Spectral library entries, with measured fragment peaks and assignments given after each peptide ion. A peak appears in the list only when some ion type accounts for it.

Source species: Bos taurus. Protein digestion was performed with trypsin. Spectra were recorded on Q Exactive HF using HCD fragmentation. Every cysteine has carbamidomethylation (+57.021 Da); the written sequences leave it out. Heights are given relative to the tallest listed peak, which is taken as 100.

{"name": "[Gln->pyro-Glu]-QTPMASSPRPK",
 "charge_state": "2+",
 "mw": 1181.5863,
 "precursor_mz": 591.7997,
 "peaks": [[201.106, 32, "internal PM-CO"], [229.100, 44, "internal PM"], [292.127, 43, "b3-H2O"], [310.140, 87, "b3"], [441.180, 44, "b4"], [497.319, 41, "y4"], [512.218, 26, "b5"], [584.355, 32, "y5"], [671.388, 100, "y6"], [742.418, 93, "y7"], [873.461, 20, "y8"], [874.460, 22, "y8 13C"]]}
How sure: 99%

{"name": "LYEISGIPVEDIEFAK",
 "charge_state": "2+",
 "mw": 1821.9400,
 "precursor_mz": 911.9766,
 "peaks": [[147.112, 20, "y1"], [201.125, 12, "y2-NH3"], [218.150, 21, "y2"], [249.159, 46, "a2"], [277.155, 46, "b2"], [406.199, 52, "b3"], [441.198, 10, "internal PVED"], [635.344, 9, "a6"], [663.332, 21, "b6"], [748.421, 9, "a7"], [776.405, 8, "b7"], [1047.535, 100, "y9"], [1217.655, 14, "y11"], [1304.682, 24, "y12"]]}
How sure: 99%

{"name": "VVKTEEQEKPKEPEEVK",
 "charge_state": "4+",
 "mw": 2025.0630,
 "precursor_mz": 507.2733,
 "peaks": [[147.113, 34, "y1"], [171.149, 100, "a2"], [199.145, 21, "b2"], [228.171, 17, "y2-H2O"], [246.182, 46, "y2"], [301.164, 12, "y5(2+)"], [355.198, 7, "internal EKP"], [356.145, 16, "internal EPE"], [357.212, 9, "y3-H2O"], [375.224, 5, "y3"], [455.214, 9, "internal PEEV"], [478.259, 9, "y8(2+)"], [488.240, 4, "internal KTEE"], [504.264, 8, "y4"], [601.322, 40, "y5"], [609.981, 11, "y15(3+)"], [610.320, 16, "y15(3+) 13C"], [643.007, 5, "y16(3+)"], [662.344, 5, "y11-NH3(2+)"], [712.349, 6, "y6-H2O"], [730.367, 10, "y6"], [850.424, 16, "y14(2+)"], [858.459, 4, "y7"], [955.510, 20, "y8"]]}
How sure: 99%